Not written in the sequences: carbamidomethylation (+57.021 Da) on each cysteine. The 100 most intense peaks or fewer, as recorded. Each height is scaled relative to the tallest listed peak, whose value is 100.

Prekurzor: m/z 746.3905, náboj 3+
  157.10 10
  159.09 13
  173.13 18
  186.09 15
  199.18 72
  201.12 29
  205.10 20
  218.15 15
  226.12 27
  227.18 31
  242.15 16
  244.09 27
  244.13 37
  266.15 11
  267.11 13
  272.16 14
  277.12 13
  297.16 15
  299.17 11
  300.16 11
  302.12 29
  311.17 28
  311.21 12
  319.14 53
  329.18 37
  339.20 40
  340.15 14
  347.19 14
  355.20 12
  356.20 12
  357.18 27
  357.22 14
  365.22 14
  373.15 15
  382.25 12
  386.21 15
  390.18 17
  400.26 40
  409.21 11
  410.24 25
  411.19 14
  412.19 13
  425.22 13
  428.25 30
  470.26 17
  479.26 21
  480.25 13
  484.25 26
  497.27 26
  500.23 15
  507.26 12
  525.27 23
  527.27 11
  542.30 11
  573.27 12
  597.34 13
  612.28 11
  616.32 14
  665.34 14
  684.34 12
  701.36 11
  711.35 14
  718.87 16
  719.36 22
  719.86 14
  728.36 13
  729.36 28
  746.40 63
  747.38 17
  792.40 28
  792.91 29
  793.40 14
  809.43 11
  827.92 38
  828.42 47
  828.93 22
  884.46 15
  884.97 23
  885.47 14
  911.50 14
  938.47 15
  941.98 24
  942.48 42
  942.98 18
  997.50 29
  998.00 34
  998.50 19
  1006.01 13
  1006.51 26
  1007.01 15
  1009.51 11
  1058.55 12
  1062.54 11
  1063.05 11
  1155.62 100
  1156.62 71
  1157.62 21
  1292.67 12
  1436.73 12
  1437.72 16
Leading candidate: ILQDIAFGSHPFSQVLHEAK (good, 90%)
Modifications: none
Formula: C103H157N27O29
Theoretical neutral mass: 2236.1641 Da
Backbone bonds with an ion: 14 of 19
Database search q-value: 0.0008
Protein: NADH-ubiquinone oxidoreductase 75 kDa subunit, mitochondrial (NDUFS1, A0A6J2CQR8)
Protein positions: 451-470
Species: Zalophus californianus
Measured neutral mass: 2236.150 Da
Matched peaks:
199.18  a2
201.12  y2-NH3
218.15  y2
227.18  b2
299.17  y5²⁺
300.16  internal-DIA
329.18  y3-H2O
347.19  y3
357.18  internal-LQD
428.25  internal-SQVL
470.26  b4
479.26  internal-VLHE
484.25  y4
597.34  y5
718.87  y13²⁺
746.40  p³⁺
792.40  y14²⁺
792.91  y14²⁺ 13C
793.40  y14²⁺ 13C2
827.92  y15²⁺
828.42  y15²⁺ 13C
828.93  y15²⁺ 13C2
884.46  y16²⁺
884.97  y16²⁺ 13C
885.47  y16²⁺ 13C2
911.50  y8
941.98  y17²⁺
942.48  y17²⁺ 13C
942.98  y17²⁺ 13C2
997.50  y18-NH3²⁺
998.00  y18-NH3²⁺ 13C
998.50  y18-NH3²⁺ 13C2
1006.01  y18²⁺
1006.51  y18²⁺ 13C
1007.01  y18²⁺ 13C2
1062.54  y19²⁺
1063.05  y19²⁺ 13C
1155.62  y10
1156.62  y10 13C
1157.62  y10 13C2
1292.67  y11
1436.73  y13
1437.72  y13 13C

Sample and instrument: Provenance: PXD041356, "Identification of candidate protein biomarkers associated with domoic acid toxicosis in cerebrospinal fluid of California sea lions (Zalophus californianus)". Source species: Zalophus californianus. Proteomics of cerebrospinal fluid from stranded California sea lions to find candidate biomarkers of domoic acid toxicosis. Animals were grouped as acute toxicosis (n=8), chronic toxicosis (n=19) or no toxicosis (n=13), with 40 post-mortem CSF samples analysed label-free. Conditions of this sample: material: cerebrospinal fluid; setting: stranded animals in rehabilitation, collected post-mortem. Proteins were digested with trypsin. Which instrument? Orbitrap Fusion Lumos.